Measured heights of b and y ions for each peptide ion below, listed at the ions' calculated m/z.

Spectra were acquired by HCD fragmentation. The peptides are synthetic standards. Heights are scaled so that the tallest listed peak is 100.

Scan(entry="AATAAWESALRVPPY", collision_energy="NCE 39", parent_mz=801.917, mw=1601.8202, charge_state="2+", peakList=[(376.187, 100, "y3"), (279.134, 88, "y2"), (244.129, 30, "b3"), (902.509, 23, "y8"), (1217.631, 22, "y10"), (1031.552, 21, "y9"), (1128.580, 21, "b11"), (315.166, 19, "b4"), (143.081, 13, "b2"), (1288.668, 11, "y11"), (631.356, 11, "y5"), (386.203, 9, "b5"), (815.477, 7, "y7"), (744.440, 6, "y6"), (182.081, 4, "y1"), (1359.706, 3, "y12"), (572.283, 3, "b6"), (701.325, 2, "b7"), (1227.648, 2, "b12"), (475.255, 2, "y4"), (614.328, 1, "b12++"), (859.394, 1, "b9"), (788.357, 1, "b8"), (1460.753, 1, "y13"), (972.479, 1, "b10")])

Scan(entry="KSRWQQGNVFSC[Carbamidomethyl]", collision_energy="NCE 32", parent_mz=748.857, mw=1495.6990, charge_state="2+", peakList=[(179.048, 100, "y1"), (266.081, 90, "y2"), (542.786, 49, "b9++"), (493.252, 46, "b8++"), (1084.565, 35, "b9"), (985.496, 29, "b8"), (616.320, 27, "b10++"), (413.149, 23, "y3"), (686.373, 23, "b5"), (1231.633, 23, "b10"), (814.432, 18, "b6"), (659.836, 17, "b11++"), (372.235, 8, "b3"), (871.453, 7, "b7"), (1318.665, 6, "b11"), (1368.611, 6, "y11"), (436.230, 4, "b7++"), (407.720, 3, "b6++"), (1281.579, 3, "y10")])

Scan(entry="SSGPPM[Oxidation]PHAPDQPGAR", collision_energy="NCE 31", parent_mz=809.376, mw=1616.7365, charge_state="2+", peakList=[(1045.517, 100, "y10"), (740.369, 71, "y7"), (693.833, 63, "y13++"), (528.289, 62, "y5"), (722.344, 39, "y14++"), (811.406, 35, "y8"), (400.230, 28, "y4"), (878.383, 25, "b9"), (1090.462, 13, "b11"), (1289.606, 13, "y12"), (175.119, 10, "y1"), (523.262, 9, "y10++"), (573.234, 8, "b6"), (765.860, 8, "y15++")])

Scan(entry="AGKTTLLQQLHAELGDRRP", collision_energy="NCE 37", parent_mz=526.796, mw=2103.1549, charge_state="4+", peakList=[(646.347, 100, "y11++"), (823.460, 97, "y14++"), (525.776, 93, "y9++"), (710.376, 91, "y12++"), (582.318, 75, "y10++"), (766.918, 75, "y13++"), (457.246, 58, "y8++"), (549.309, 48, "y14+++"), (428.273, 39, "y3"), (214.640, 37, "y3++"), (572.340, 31, "b6"), (116.071, 28, "y1"), (357.206, 25, "y6++"), (685.424, 23, "b7"), (350.853, 22, "y9+++"), (511.615, 14, "y13+++"), (358.208, 12, "b4")])

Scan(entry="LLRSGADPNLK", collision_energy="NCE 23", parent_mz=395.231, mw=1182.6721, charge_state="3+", peakList=[(535.801, 100, "y10++"), (471.293, 60, "y4"), (479.259, 41, "y9++"), (357.201, 23, "b7++"), (236.150, 16, "y4++"), (586.320, 10, "y5"), (713.394, 10, "b7"), (598.367, 8, "b6"), (527.330, 5, "b5"), (293.663, 5, "y5++"), (227.175, 5, "b2"), (260.197, 3, "y2"), (299.687, 3, "b6++"), (374.240, 3, "y3"), (147.113, 3, "y1"), (924.490, 2, "b9"), (383.277, 2, "b3"), (462.749, 2, "b9++"), (657.357, 1, "y6"), (264.169, 1, "b5++"), (801.410, 1, "y8"), (192.142, 1, "b3++"), (519.291, 1, "b10++"), (405.727, 1, "b8++"), (235.658, 1, "b4++"), (470.309, 1, "b4"), (401.209, 1, "y8++")])

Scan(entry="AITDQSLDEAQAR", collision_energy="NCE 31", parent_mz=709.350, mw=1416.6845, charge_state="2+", peakList=[(889.437, 100, "y8"), (689.321, 64, "y6"), (1233.571, 56, "y11"), (185.128, 53, "b2"), (802.405, 50, "y7"), (1132.523, 33, "y10"), (574.294, 33, "y5"), (1017.496, 32, "y9"), (445.252, 24, "y4"), (175.119, 16, "y1"), (374.215, 16, "y3"), (246.156, 15, "y2"), (286.176, 15, "b3")])

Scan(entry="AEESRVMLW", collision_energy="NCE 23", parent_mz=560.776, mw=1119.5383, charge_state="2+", peakList=[(916.456, 100, "b8"), (205.097, 76, "y1"), (201.087, 48, "b2"), (920.466, 43, "y7"), (803.372, 38, "b7"), (318.181, 29, "y2"), (458.731, 13, "b8++"), (791.423, 10, "y6"), (672.331, 9, "b6"), (449.222, 4, "y3"), (402.189, 4, "b7++"), (573.263, 4, "b5"), (330.130, 3, "b3"), (704.391, 2, "y5"), (548.290, 2, "y4"), (525.258, 1, "y8++")])

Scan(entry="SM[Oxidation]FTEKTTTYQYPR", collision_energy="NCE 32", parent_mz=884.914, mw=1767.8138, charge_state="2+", peakList=[(1029.500, 100, "y8"), (1157.595, 55, "y9"), (928.452, 52, "y7"), (235.075, 39, "b2"), (767.880, 33, "y12++"), (1286.638, 28, "y10"), (827.405, 21, "y6"), (272.172, 20, "y2"), (1387.685, 20, "y11"), (382.143, 15, "b3"), (694.346, 15, "y11++"), (726.357, 15, "y5"), (435.235, 13, "y3"), (579.301, 13, "y9++"), (563.294, 10, "y4"), (483.191, 10, "b4"), (841.376, 9, "b7"), (841.398, 9, "y13++"), (1534.754, 7, "y12"), (643.822, 3, "y10++"), (612.233, 3, "b5"), (175.119, 2, "y1")])

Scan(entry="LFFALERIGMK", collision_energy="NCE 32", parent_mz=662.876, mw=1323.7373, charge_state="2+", peakList=[(1064.592, 100, "y9"), (532.800, 70, "y9++"), (261.160, 69, "b2"), (917.524, 66, "y8"), (846.487, 47, "y7"), (606.334, 39, "y10++"), (733.403, 32, "y6"), (408.228, 21, "b3"), (147.113, 17, "y1"), (604.360, 15, "y5"), (1047.599, 12, "b9"), (335.175, 11, "y3"), (1178.639, 10, "b10"), (459.265, 10, "y8++"), (1211.661, 10, "y10"), (479.265, 10, "b4"), (877.493, 8, "b7"), (448.259, 7, "y4"), (278.153, 6, "y2"), (423.747, 5, "y7++"), (990.577, 4, "b8"), (524.303, 2, "b9++"), (439.250, 1, "b7++"), (592.349, 1, "b5")])